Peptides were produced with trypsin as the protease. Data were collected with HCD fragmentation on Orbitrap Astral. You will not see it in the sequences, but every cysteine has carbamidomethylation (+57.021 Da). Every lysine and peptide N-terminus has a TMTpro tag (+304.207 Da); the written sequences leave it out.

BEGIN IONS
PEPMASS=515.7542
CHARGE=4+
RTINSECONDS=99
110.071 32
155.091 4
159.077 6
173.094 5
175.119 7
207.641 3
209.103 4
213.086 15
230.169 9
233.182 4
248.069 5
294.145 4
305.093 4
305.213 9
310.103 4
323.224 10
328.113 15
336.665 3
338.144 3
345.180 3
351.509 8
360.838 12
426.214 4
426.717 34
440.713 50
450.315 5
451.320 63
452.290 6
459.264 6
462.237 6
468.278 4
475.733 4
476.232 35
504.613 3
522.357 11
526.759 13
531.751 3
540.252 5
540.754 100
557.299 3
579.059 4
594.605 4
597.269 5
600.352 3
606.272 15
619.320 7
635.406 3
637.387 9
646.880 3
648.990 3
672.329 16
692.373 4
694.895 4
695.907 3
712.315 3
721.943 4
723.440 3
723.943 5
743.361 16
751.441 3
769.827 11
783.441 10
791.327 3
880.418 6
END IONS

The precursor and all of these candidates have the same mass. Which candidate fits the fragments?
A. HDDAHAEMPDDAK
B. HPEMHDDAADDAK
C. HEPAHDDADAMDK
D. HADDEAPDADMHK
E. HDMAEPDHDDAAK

A, that is, HDDAHAEMPDDAK.

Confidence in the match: 0.99
Peak labels: y(1)+ 451.32 | y(2)+ 522.36 | y(3)+ 637.39 | y(12)+++ 540.25 | b(2)+ 557.30 | b(3)+ 672.33 | b(3)++ 336.67 | b(4)+ 743.36 | b(5)+ 880.42 | b(5)++ 440.71 | b(5)+++ 294.15 | b(6)++ 476.23 | b(7)++ 540.75 | b(7)+++ 360.84 | b(8)++ 606.27 | b(10)++ 712.32 | b(11)++ 769.83 | b(7)-H2O++ 531.75 | b(8)-H2O++ 597.27 | int(AH) 209.10 | int(PD) 213.09 | int(PDD) 328.11 | int(HAE) 338.14 | imm(H) 110.07 | intact tag 305.21